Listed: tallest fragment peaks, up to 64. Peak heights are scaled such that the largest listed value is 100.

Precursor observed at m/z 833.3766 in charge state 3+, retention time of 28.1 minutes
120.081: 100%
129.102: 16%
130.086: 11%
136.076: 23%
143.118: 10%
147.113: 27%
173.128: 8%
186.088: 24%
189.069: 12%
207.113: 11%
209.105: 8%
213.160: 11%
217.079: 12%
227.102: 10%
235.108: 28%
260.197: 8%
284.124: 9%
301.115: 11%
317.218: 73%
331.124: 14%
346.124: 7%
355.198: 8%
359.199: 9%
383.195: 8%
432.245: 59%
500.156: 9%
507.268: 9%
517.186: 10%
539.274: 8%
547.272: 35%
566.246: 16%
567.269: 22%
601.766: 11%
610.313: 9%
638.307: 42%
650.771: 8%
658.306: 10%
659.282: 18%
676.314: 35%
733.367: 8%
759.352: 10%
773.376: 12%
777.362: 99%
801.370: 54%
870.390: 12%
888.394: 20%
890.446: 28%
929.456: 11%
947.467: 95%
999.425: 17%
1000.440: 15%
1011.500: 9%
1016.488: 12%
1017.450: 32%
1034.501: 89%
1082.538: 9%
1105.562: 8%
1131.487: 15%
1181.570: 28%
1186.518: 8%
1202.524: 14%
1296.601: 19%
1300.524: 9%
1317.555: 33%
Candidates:
1. MGIQHAYSENADFSGLTEDN(deam)GLK [0.99]
Mods: deamidation on N20 | Calculated mass: 2497.1067 Da | Bonds covered: 18 of 22 | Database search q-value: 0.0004 | From protein: Thyroxine-binding globulin (SERPINA7, P05543) | Protein positions: 323-345 | Order taken from the database: M1-G2, I3-H5, S8-E9
Fragment matches: {"y1": 147.113, "y2": 260.197, "y3": 317.218, "y4": 432.245, "y5": 547.272, "y6": 676.314, "y7": 777.362, "y8": 890.446, "y9": 947.467, "y10": 1034.501, "y11": 1181.570, "y12": 1296.601, "b2": 189.069, "b5": 567.269, "b6": 638.307, "b7": 801.370, "b9": 1017.450, "b10": 1131.487, "b10^2+": 566.246, "b11": 1202.524, "b11^2+": 601.766, "b12": 1317.555, "b12^2+": 659.282, "y1-H2O": 129.102, "y1-NH3": 130.086, "y6-H2O": 658.306, "y7-H2O": 759.352, "y9-H2O": 929.456, "y10-H2O": 1016.488, "b8-H2O": 870.390, "b9-H2O": 999.425, "b12-NH3": 1300.524, "b12-NH3^2+": 650.771, "a5": 539.274, "a6": 610.313, "a7": 773.376, "internal NA": 186.088, "internal AY-CO": 207.113, "internal HA": 209.105, "internal AY": 235.108, "internal NAD": 301.115, "internal SEN": 331.124, "internal TED": 346.124, "Imm-F": 120.081, "Imm-Y": 136.076}

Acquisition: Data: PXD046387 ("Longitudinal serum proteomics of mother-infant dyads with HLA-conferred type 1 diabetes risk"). The sample was sourced from Homo sapiens. Experimental condition: material: cord blood serum; clinical group: HLA-conferred type 1 diabetes risk; time: birth. Digestion enzyme: trypsin. Mass spectrometer Q Exactive HF, fragmentation HCD.